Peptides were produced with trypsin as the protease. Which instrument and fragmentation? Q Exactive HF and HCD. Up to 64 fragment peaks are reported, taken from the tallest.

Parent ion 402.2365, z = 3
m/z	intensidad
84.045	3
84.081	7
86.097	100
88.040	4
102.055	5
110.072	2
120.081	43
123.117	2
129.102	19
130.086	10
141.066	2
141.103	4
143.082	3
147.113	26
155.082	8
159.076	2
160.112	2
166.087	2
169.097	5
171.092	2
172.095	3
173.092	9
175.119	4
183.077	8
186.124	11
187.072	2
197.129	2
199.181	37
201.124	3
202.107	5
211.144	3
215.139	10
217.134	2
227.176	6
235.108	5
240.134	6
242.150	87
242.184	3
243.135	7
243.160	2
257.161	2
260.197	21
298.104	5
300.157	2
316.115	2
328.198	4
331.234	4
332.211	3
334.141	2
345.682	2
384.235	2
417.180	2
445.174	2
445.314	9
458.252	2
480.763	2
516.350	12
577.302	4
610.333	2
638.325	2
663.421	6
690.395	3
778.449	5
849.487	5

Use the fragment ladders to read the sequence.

Since the precursor at m/z 402.2365 has charge 3+, its neutral mass is 1203.688 Da.

Starting from water plus a proton (19.018), the y series reads from the C-terminus:
y1 147.113: +128.095 = K
y2 260.197: +113.084 = L/I
y3 445.314: +185.117 = K(+57.02)
y4 516.350: +71.036 = A
y5 663.421: +147.071 = F
y6 778.449: +115.028 = D
y7 849.487: +71.038 = A
The last y ion falls 355.21 short of MH+, which corresponds to an unread stretch

Partial sequence: [355.21]ADFAK[+57.0215]LK. Mass does not tell L from I, so L stands for either.

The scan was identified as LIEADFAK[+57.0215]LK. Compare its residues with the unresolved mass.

LIE accounts for the 355.21 gap (calc. 355.211).
Peptide mass: 1203.686 Da (calculated).

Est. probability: 90%
Identified fragments:
| m/z | ion |
|---|---|
| 84.045 | imm E-18 |
| 84.081 | imm K-17 |
| 86.097 | imm L/I |
| 88.040 | imm D |
| 102.055 | imm E |
| 120.081 | imm F |
| 129.102 | y1-18 |
| 130.086 | y1-17 |
| 147.113 | y1 |
| 159.076 | AD-28 internal |
| 187.072 | AD internal |
| 199.181 | a2 |
| 215.139 | IE-28 internal |
| 227.176 | b2 |
| 242.184 | y2-18 |
| 243.135 | IE internal |
| 257.161 | AK[+57.0215] internal |
| 260.197 | y2 |
| 298.104 | EAD-18 internal |
| 316.115 | EAD internal |
| 332.211 | y5^2 |
| 334.141 | ADF internal |
| 445.314 | y3 |
| 480.763 | y8-18^2 |
| 516.350 | y4 |
| 663.421 | y5 |
| 778.449 | y6 |
| 849.487 | y7 |